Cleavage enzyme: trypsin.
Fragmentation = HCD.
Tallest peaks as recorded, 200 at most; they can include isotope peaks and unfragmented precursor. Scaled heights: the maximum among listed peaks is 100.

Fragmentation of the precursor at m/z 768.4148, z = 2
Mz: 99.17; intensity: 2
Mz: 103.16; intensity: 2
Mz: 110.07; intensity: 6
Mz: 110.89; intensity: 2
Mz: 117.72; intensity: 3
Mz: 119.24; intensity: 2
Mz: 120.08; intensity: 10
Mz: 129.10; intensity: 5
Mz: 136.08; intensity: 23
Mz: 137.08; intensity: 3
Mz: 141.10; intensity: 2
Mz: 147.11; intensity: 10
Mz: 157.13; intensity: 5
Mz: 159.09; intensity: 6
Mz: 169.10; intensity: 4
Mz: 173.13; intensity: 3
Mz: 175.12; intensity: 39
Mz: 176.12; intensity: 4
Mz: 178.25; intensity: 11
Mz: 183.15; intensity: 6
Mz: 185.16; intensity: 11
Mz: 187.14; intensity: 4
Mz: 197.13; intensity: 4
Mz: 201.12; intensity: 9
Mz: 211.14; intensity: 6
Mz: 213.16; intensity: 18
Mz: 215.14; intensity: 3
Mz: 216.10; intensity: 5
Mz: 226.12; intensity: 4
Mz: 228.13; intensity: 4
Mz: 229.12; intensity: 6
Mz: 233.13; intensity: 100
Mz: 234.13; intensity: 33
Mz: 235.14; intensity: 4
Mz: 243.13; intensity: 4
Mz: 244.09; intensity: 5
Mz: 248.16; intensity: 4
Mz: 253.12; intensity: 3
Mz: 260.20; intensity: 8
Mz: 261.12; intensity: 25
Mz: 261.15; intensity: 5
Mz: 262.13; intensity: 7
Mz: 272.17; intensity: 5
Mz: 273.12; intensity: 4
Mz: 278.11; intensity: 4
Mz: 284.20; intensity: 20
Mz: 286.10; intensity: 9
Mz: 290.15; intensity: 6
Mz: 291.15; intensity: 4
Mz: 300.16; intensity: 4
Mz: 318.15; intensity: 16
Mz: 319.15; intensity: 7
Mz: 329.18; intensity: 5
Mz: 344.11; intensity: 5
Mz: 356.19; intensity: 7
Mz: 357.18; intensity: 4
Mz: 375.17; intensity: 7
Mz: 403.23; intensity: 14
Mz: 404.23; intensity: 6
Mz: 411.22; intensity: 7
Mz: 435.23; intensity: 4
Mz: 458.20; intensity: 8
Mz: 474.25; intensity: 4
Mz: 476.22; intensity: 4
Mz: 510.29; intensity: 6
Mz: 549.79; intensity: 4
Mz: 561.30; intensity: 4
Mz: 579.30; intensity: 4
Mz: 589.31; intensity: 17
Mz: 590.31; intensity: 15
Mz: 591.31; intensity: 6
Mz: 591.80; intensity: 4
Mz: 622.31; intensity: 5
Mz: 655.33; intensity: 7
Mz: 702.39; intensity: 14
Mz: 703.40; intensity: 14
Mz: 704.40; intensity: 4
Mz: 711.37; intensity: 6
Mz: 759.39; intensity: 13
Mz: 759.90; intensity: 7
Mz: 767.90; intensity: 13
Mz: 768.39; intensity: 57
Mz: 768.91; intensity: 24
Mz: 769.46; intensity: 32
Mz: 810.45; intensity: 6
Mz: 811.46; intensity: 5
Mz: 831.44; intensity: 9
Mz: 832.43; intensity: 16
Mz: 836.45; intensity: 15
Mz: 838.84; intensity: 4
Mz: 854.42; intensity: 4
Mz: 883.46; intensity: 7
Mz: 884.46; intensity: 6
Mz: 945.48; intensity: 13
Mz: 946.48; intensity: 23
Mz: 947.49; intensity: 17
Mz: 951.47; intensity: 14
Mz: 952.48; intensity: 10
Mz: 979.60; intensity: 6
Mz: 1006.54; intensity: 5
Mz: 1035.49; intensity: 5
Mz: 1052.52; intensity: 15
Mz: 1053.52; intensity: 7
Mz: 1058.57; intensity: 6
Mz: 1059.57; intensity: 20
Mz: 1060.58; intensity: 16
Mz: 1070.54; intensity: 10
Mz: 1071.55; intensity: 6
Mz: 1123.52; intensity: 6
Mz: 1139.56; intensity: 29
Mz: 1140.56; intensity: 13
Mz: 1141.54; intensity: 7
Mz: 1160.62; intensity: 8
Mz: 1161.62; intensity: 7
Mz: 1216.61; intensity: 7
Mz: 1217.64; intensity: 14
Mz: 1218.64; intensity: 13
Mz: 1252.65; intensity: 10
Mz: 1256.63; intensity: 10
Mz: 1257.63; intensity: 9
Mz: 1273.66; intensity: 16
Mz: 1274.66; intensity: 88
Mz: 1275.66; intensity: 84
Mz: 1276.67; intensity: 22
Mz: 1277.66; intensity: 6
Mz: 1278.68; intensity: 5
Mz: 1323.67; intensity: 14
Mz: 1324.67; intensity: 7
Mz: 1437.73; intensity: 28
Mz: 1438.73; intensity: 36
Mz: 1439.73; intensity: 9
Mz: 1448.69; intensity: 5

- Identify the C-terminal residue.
  Residue: arginine (R).

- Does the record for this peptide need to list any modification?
  Yes, the peptide has deamidation on N7.

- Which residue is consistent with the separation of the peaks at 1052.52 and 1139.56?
  The observed gap, 87.04, agrees with the residue mass of serine (S), 87.03.

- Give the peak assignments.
  y1 (175.12), y10 (1139.56), b3 (284.20), b2 (213.16), y7 (836.45), y9 (1052.52), y12 (1323.67), y8 (951.47), y10 isotope (1140.56), a2 (185.16), y8 isotope (952.48), imm. F (120.08), y11 (1252.65), y12 isotope (1324.67), precursor-NH3++ (759.90), y9 isotope (1053.52), imm. W (159.09), GSLA internal (329.18), y9-NH3 (1035.49), y4 (579.30), y1 isotope (176.12)

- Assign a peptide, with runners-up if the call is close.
  VIALSTN(deam)GSLAWFR
Estimated probability: 99%

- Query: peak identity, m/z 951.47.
  m/z 951.47 is due to y8, that is, the last 8 residues (NGSLAWFR), charge 1+.